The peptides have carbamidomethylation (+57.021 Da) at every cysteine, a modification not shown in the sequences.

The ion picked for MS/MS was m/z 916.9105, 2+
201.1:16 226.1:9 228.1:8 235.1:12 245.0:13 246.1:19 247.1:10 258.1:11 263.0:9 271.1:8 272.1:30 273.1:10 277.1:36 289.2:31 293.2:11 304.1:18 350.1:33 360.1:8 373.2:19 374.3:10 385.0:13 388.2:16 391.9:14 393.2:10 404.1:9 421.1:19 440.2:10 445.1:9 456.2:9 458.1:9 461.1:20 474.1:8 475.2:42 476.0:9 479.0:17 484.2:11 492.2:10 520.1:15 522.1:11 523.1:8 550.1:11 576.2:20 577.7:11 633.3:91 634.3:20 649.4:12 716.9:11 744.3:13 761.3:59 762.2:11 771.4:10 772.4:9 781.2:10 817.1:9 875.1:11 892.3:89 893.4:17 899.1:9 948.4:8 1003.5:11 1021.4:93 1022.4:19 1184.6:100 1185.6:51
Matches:
- AVSDFEYEMQGTSVNR, 0.99
Modified residues: none
Formula: C77H117N21O29S
Monoisotopic mass: 1831.8047 Da
Mass error: +1.0 ppm
Backbone bonds with an ion: 12 of 15
Protein: Phosphopantetheine adenylyltransferase (coaD, O34797)
Position in protein: 92-107
Taxon: Bacillus subtilis
Matched peaks: 258.1 is b3, 271.1 is y2-H2O, 289.2 is y2, 373.2 is b4, 388.2 is y3, 475.2 is y4, 476.0 is y4 13C, 492.2 is a5, 520.1 is b5, 576.2 is y5, 633.3 is y6, 634.3 is y6 13C, 744.3 is y7-NH3, 761.3 is y7, 762.2 is y7 13C, 892.3 is y8, 893.4 is y8 13C, 1021.4 is y9, 1022.4 is y9 13C, 1184.6 is y10, 1185.6 is y10 13C

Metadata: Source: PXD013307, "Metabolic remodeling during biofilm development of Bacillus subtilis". Sample origin: Bacillus subtilis subsp. subtilis NCIB 3610 = ATCC 6051 = DSM 10. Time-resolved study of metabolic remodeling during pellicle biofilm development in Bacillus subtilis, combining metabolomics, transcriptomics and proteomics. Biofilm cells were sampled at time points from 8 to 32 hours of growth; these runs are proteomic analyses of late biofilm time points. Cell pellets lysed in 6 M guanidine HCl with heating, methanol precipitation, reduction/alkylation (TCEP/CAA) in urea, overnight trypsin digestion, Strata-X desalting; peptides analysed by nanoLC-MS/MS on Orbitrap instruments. Peptides were generated by digestion with trypsin. Fragmentation method: HCD. MS2 resolution: low (0.5 m/z tolerance).